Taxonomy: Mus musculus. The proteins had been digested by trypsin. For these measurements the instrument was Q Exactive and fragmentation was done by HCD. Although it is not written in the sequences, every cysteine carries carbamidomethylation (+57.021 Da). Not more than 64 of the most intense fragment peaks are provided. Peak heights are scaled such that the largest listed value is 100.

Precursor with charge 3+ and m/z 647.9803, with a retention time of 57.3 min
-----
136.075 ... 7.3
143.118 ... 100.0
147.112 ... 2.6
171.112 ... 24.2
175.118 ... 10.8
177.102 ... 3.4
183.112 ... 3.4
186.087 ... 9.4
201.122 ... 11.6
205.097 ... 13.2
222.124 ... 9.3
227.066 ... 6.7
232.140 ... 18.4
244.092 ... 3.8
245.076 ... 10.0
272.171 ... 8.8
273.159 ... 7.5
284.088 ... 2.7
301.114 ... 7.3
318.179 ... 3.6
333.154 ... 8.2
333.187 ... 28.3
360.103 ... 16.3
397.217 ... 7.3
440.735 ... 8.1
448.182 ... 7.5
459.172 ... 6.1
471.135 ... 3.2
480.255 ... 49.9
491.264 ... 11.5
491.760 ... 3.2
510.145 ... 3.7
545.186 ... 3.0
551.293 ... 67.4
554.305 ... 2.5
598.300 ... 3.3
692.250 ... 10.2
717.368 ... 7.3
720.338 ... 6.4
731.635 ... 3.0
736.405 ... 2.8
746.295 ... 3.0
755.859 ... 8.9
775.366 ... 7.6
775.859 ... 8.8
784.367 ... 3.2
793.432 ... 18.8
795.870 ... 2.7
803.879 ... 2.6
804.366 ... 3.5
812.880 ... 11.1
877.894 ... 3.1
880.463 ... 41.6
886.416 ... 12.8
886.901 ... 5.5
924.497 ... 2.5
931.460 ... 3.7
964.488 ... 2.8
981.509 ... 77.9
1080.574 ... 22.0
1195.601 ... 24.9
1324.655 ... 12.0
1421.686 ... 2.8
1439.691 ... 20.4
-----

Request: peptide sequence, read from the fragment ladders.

For precursor m/z 647.9803 and charge 3+: neutral mass 1940.919 Da.

Starting from water plus a proton (19.018), the y series reads from the C-terminus:
y1 175.118: +156.100 = R
y2 232.140: +57.022 = G
y3 333.187: +101.047 = T
y4 480.255: +147.068 = F
y5 551.293: +71.038 = A
y ion 793.432: +242.139 = a gap consistent with E + L/I, or K + N
y ion 880.463: +87.031 = S
y ion 981.509: +101.046 = T
y ion 1080.574: +99.065 = V
y ion 1195.601: +115.027 = D
y ion 1324.655: +129.054 = E
y ion 1439.691: +115.036 = D
Interval from the last y ion to the full peptide (MH+): 502.24 = a gap, not read here

b series read N-terminus first; origin at a proton (1.007):
b2 171.112: +170.105 = a gap consistent with A + V, or G + L/I
b3 318.179: +147.067 = F

From b 318.179, y 1439.691 and the neutral mass: 185.06 = a gap consistent with A + N, or G + Q

These singly charged ions give only part of the sequence: [gap 170.105]F[gap 185.06]DEDVTS[gap 242.139]AFTGR.

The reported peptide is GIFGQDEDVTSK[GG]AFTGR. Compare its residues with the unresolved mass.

GI accounts for the 170.105 gap (calc. 170.106).
GQ accounts for the 185.06 gap (calc. 185.080).
K[GG] accounts for the 242.139 gap (calc. 242.138).
Total: 1940.923 Da calculated, 1940.919 Da from the precursor.

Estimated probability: 0.99
Ions assigned: 143.118 = a2 | 171.112 = b2 | 175.118 = y1 | 177.102 = internal FG-28 | 183.112 = internal VT-18 | 186.087 = internal GQ | 201.122 = internal VT | 205.097 = internal FG | 227.066 = internal DE-18 | 232.140 = y2 | 244.092 = internal QD | 245.076 = internal DE | 301.114 = internal GQD | 318.179 = b3 | 333.154 = internal FGQ | 333.187 = y3 | 360.103 = internal DED | 397.217 = y6^2 | 440.735 = y7^2 | 448.182 = internal FGQD | 459.172 = internal DEDV | 480.255 = y4 | 491.264 = y8^2 | 551.293 = y5 | 598.300 = y10^2 | 720.338 = y12^2 | 775.366 = y13-18^2 | 775.859 = y13-17^2 | 784.367 = y13^2 | 793.432 = y6 | 803.879 = y14-18^2 | 804.366 = y14-17^2 | 812.880 = y14^2 | 877.894 = y15-17^2 | 880.463 = y7 | 886.416 = y15^2 | 964.488 = y8-17 | 981.509 = y8 | 1080.574 = y9 | 1195.601 = y10 | 1324.655 = y11 | 1439.691 = y12